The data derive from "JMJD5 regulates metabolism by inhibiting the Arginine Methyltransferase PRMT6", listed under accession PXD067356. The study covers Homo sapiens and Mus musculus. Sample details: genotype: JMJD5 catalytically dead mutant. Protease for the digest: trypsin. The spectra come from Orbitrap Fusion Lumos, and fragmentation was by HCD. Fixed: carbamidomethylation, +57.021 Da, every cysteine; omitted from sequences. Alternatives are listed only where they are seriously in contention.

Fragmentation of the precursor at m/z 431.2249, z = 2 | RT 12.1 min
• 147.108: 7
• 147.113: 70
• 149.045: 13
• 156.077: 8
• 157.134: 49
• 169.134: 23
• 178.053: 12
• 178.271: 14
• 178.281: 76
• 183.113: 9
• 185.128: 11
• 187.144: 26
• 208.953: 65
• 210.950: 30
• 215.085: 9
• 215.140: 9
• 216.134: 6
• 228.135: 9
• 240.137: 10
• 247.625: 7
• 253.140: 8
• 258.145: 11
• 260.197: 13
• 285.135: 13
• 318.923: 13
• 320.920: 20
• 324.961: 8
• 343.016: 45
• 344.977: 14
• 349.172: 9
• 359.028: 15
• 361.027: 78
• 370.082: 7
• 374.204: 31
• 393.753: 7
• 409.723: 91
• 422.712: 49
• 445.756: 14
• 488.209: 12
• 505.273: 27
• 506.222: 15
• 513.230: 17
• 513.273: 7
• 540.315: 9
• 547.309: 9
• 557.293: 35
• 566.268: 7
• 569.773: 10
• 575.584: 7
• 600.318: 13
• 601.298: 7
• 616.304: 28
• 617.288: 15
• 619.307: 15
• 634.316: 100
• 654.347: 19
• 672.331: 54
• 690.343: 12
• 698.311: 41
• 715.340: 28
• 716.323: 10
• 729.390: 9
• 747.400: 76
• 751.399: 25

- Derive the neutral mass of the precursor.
  860.435 Da, the result of (m/z minus 1.00728) times 2.

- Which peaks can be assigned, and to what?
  [(147.113, "y1"), (349.172, "y3"), (505.273, "y4"), (253.140, "y4++"), (634.316, "y5"), (747.400, "y6"), (374.204, "y6++"), (228.135, "b2"), (513.273, "b4"), (715.340, "b6"), (616.304, "y5-H2O"), (617.288, "y5-NH3"), (729.390, "y6-H2O"), (698.311, "b6-NH3"), (422.712, "prec-NH3++"), (488.209, "int ERSD")]

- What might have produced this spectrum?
  [Carbamyl]-ALERSDK (confidence 0.85)

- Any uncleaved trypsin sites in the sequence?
  1; cleavage was missed after R4.

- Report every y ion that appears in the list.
  y1, y3, y4, y5 and y6.

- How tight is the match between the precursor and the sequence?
  m/z calculated: 431.2249. Resulting error: +0.1 ppm.

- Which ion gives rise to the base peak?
  Ion y5 is the peak at m/z 634.316: the last 5 residues (ERSDK), charge 1+.